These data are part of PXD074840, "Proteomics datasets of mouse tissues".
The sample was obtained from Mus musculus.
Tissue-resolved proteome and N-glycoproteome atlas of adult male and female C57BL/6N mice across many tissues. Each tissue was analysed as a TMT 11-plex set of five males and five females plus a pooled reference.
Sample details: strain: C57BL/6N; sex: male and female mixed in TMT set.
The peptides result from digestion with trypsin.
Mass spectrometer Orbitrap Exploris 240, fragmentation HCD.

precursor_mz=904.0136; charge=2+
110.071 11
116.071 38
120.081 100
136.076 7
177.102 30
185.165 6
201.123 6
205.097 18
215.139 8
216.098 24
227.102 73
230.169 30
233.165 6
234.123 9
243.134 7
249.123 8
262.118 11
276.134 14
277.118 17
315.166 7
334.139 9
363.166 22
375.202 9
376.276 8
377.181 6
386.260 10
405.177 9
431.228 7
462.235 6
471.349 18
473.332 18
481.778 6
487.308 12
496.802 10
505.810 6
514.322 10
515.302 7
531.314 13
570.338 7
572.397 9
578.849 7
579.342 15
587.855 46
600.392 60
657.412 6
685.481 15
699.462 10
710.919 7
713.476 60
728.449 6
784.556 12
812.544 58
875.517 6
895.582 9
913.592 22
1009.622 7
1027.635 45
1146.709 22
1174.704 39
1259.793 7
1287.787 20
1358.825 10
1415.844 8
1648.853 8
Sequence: LK[TMT6plex]EIVTNFLAGFEP (confident)
Modified residues: a TMT 6/10/11-plex tag on K2 | Formula: C83[13C]4H136N17[15N]O23 | Monoisotopic mass: 1806.0130 Da | Precursor error: -0.2 ppm | Bonds covered: 11 of 13 | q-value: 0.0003 | Protein's organism: Mus musculus | Measured neutral mass: 1806.013 Da | Residues whose order the peaks leave open: L1-K2, F12-E13
Annotation:
m/z 116.071: y1
m/z 471.349: b2
m/z 600.392: b3
m/z 713.476: b4
m/z 812.544: b5
m/z 913.592: b6
m/z 1027.635: b7
m/z 514.322: b7^2
m/z 1174.704: b8
m/z 587.855: b8^2
m/z 1287.787: b9
m/z 1358.825: b10
m/z 1415.844: b11
m/z 227.102: y2-18
m/z 895.582: b6-18
m/z 1009.622: b7-18
m/z 505.810: b7-17^2
m/z 578.849: b8-18^2
m/z 579.342: b8-17^2
m/z 572.397: a3
m/z 685.481: a4
m/z 1146.709: a8
m/z 1259.793: a9
m/z 177.102: internal-GF-28
m/z 201.123: internal-VT
m/z 205.097: internal-GF
m/z 215.139: internal-EI-28
m/z 216.098: internal-TN
m/z 234.123: internal-NF-28
m/z 243.134: internal-EI
m/z 249.123: internal-FE-28
m/z 262.118: internal-NF
m/z 276.134: internal-AGF
m/z 277.118: internal-FE
m/z 315.166: internal-VTN
m/z 334.139: internal-GFE
m/z 363.166: internal-TNF
m/z 375.202: internal-NFL
m/z 405.177: internal-AGFE
m/z 462.235: internal-VTNF
m/z 487.308: internal-K[TMT6plex]E
m/z 699.462: internal-K[TMT6plex]EIV
m/z 120.081: immonium F
m/z 230.169: cleaved tag